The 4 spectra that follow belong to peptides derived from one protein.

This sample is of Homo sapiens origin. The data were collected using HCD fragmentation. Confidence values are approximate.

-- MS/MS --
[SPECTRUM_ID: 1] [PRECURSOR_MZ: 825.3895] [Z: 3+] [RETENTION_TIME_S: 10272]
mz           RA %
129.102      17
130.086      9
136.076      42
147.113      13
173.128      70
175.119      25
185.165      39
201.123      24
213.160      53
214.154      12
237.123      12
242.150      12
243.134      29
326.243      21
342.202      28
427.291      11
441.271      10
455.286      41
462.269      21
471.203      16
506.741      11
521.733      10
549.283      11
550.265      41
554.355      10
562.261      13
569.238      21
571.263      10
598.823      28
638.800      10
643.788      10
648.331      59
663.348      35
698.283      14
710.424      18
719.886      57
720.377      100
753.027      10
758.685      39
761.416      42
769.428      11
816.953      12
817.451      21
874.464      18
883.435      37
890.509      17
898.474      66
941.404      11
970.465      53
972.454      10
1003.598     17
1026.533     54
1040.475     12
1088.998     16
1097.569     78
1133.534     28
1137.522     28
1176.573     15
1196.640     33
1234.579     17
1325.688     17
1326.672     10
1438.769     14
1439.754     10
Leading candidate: SLPPC[Carbamidomethyl]VDEKDVTYSYGLGSC[Carbamidomethyl]VK
ID confidence: almost certain, 99%
Assignments:
y1	147.113
y5	550.265
y6	663.348
y7	720.377
y8	883.435
y9	970.465
y10	1133.534
y11	1234.579
y18²⁺	1040.475
y19²⁺	1088.998
y20²⁺	1137.522
y20³⁺	758.685
b2	201.123
b10²⁺	571.263
y1-H2O	129.102
y1-NH3	130.086
b10-H2O²⁺	562.261
a2	173.128
int PPC[Carbamidomethyl]VD	569.238
int PPC[Carbamidomethyl]VDE	698.283
Imm-Y	136.076

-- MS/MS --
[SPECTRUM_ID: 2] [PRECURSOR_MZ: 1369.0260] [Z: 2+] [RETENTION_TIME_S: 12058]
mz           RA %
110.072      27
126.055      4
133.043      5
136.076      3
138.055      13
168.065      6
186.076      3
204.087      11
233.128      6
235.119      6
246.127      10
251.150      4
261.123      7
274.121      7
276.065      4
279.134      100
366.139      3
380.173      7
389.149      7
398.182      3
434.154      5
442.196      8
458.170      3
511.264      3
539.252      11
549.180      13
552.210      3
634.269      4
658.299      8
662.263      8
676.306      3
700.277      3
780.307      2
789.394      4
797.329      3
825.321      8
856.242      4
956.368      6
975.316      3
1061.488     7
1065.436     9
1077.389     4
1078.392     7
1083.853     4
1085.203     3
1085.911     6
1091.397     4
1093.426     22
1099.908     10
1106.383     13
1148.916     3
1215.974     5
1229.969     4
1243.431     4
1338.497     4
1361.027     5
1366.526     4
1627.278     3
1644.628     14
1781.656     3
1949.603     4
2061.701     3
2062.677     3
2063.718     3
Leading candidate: C[Carbamidomethyl]LC[Carbamidomethyl]DLYMHPYC[Carbamidomethyl]C[Carbamidomethyl]C[Carbamidomethyl]DLHPYPY
ID confidence: almost certain, 99%
Assignments:
y2	279.134
y3	442.196
y4	539.252
y5	676.306
y6	789.394
y12	1644.628
b2	274.121
b3	434.154
b4	549.180
b5	662.263
b6	825.321
b7	956.368
b8	1093.426
b16²⁺	1099.908
b18²⁺	1229.969
y2-H2O	261.123
a1	133.043
a2	246.127
a5	634.269
a6	797.329
a8	1065.436
int HP	235.119
int LH	251.150
int C[Carbamidomethyl]D	276.065
int LC[Carbamidomethyl]D	389.149
int HPY	398.182
int LHPY	511.264
int C[Carbamidomethyl]DLY	552.210
int PYC[Carbamidomethyl]C[Carbamidomethyl]C[Carbamidomethyl]D	856.242
Imm-H	110.072
Imm-Y	136.076

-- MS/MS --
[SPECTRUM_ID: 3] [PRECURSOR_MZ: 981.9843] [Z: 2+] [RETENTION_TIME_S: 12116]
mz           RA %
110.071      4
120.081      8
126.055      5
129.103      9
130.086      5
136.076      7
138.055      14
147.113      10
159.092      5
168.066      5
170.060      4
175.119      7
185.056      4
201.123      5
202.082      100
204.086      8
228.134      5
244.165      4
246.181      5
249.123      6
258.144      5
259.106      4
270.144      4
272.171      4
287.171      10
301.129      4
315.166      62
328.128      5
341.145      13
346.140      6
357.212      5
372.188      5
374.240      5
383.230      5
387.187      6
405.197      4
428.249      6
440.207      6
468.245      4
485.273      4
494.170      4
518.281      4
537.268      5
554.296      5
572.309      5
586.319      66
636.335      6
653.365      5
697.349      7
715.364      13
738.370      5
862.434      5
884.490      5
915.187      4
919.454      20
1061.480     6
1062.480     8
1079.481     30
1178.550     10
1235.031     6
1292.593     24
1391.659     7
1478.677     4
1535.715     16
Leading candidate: SNILGSVNVC[Carbamidomethyl]GFEPDQVK
ID confidence: almost certain, 99%
Assignments:
y1	147.113
y2	246.181
y3	374.240
y5	586.319
y6	715.364
y7	862.434
y8	919.454
y9	1079.481
y10	1178.550
y11	1292.593
y12	1391.659
y14	1535.715
b2	202.082
b3	315.166
b4	428.249
b5	485.273
b6	572.309
b9	884.490
y1-H2O	129.103
y1-NH3	130.086
y3-NH3	357.212
y6-H2O	697.349
y9-H2O	1061.480
b2-NH3	185.056
b5-NH3	468.245
b6-H2O	554.296
b7-H2O	653.365
a3	287.171
int NI	228.134
int LGS	258.144
int PDQ	341.145
int C[Carbamidomethyl]GFE	494.170
Imm-F	120.081

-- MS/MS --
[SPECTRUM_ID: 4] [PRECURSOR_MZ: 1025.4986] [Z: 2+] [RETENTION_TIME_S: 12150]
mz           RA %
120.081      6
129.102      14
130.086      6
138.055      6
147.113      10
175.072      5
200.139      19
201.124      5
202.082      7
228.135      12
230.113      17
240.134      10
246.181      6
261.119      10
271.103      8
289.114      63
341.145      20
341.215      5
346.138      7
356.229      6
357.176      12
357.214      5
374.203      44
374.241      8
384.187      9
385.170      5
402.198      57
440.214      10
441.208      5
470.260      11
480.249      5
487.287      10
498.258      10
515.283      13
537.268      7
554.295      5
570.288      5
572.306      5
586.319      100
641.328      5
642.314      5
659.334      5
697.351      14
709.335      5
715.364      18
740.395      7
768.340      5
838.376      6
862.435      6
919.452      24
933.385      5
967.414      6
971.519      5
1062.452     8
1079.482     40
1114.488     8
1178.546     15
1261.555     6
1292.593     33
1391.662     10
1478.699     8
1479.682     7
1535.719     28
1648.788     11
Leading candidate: SSNILGSVNVC[Carbamidomethyl]GFEPDQVK
ID confidence: almost certain, 99%
Assignments:
y1	147.113
y2	246.181
y3	374.241
y5	586.319
y6	715.364
y7	862.435
y8	919.452
y9	1079.482
y10	1178.546
y11	1292.593
y12	1391.662
y13	1478.699
y14	1535.719
y15	1648.788
b2	175.072
b3	289.114
b4	402.198
b5	515.283
b6	572.306
b7	659.334
b10	971.519
y1-H2O	129.102
y1-NH3	130.086
y3-H2O	356.229
y3-NH3	357.214
y6-H2O	697.351
y9-NH3	1062.452
b3-H2O	271.103
b4-H2O	384.187
b4-NH3	385.170
b5-NH3	498.258
b6-H2O	554.295
b7-H2O	641.328
b7-NH3	642.314
b8-H2O	740.395
a3	261.119
a4	374.203
a5	487.287
int NI-CO	200.139
int SN	202.082
int NI	228.135
int PDQ	341.145
int NIL	341.215
int PDQV	440.214
Imm-F	120.081

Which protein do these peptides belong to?
Outer dense fiber protein 1 (ODF1, Q14990).

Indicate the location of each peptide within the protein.
CLCDLYMHPYCCCDLHPYPY (35-54), SSNILGSVNVCGFEPDQVK (122-140), SNILGSVNVCGFEPDQVK (123-140), SLPPCVDEKDVTYSYGLGSCVK (176-197).

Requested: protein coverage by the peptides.
Coverage: 61 of 250 residues, 24%.